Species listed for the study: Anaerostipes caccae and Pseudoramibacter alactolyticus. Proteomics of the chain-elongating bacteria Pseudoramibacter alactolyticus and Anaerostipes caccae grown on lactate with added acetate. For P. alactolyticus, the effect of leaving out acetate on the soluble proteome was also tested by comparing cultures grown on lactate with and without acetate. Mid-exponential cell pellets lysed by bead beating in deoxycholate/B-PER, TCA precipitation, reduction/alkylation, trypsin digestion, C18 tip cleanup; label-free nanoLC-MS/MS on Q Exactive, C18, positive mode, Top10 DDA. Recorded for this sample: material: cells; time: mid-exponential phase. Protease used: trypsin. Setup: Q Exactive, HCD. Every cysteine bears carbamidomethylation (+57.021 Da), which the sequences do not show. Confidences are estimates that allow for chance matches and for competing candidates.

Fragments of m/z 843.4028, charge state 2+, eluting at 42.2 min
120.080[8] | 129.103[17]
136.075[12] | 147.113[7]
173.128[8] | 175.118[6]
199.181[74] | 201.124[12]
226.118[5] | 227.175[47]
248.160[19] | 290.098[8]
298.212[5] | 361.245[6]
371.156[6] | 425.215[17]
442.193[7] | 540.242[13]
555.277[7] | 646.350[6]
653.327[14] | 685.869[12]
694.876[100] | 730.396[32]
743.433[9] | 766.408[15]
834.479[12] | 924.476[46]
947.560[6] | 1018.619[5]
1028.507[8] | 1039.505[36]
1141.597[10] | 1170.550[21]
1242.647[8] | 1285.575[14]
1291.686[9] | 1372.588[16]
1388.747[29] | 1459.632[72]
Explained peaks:
y1+: 175.118
y3+: 425.215
y4+: 540.242
y5+: 653.327
y6+: 766.408
y8+: 924.476
y9+: 1039.505
y10+: 1170.550
y11+: 1285.575
y12+: 1372.588
y13+: 1459.632
b2+: 227.175
a2+: 199.181
int(IS-CO): 173.128
int(IS): 201.124
int(SSD): 290.098
Y immonium: 136.075
Proposed peptide: LISSDMDGTLLDSYR (strong, 90%)
Mods: none | Theoretical neutral mass: 1684.7978 Da | Matched intensity: 56% | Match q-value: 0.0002 | Protein's organism: Anaerostipes caccae | Stretches of unproven order: G8-T9, S13-Y14
Probable co-eluting peptide: LLAPGTDAIKDMVITK (2+), giving y1+ 147.113, y2+ 248.160, b3+ 298.212, y3+ 361.245, y7+ 834.479, y8+ 947.560, y12+ 1291.686, y13+ 1388.747